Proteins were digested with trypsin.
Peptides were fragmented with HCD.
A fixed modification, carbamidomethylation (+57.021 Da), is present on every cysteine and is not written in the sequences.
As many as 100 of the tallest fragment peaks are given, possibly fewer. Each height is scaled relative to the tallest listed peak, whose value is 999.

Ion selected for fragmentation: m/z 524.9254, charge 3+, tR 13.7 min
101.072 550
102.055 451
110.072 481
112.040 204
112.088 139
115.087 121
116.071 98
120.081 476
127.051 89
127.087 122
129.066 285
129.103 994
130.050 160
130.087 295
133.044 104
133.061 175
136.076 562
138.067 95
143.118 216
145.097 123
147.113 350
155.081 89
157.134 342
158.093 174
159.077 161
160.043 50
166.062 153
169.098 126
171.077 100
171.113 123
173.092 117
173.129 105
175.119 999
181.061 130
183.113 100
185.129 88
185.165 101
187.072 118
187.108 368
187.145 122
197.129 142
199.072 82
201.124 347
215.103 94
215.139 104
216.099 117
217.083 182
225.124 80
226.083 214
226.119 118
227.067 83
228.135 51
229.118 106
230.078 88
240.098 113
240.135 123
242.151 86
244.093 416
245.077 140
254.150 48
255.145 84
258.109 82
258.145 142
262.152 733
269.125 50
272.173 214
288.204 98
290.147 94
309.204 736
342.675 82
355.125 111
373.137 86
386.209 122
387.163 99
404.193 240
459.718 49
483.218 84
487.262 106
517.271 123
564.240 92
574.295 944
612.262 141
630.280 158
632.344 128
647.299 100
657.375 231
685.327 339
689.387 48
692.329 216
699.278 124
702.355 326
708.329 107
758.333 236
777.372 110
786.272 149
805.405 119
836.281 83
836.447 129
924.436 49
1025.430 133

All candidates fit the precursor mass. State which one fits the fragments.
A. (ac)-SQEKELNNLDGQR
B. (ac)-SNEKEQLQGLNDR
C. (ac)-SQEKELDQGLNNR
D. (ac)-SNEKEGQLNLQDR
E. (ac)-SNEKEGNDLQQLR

Which one? B, (ac)-SNEKEQLQGLNDR.

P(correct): 0.99
Ion assignments:
- Imm-Q, 101.07
- a1, 102.06
- Imm-R-NH3, 112.09
- b1, 130.05
- y1-NH3, 158.09
- y1, 175.12
- a2, 216.10
- b2-H2O, 226.08
- b2-NH3, 227.07
- b2, 244.09
- y2, 290.15
- y6-H2O 2+, 342.68
- b3-H2O, 355.13
- b3, 373.14
- y3-NH3, 387.16
- y3, 404.19
- b4-H2O, 483.22
- y4, 517.27
- y5, 574.30
- b5-H2O, 612.26
- b5, 630.28
- y6-NH3, 685.33
- y6, 702.36
- b6, 758.33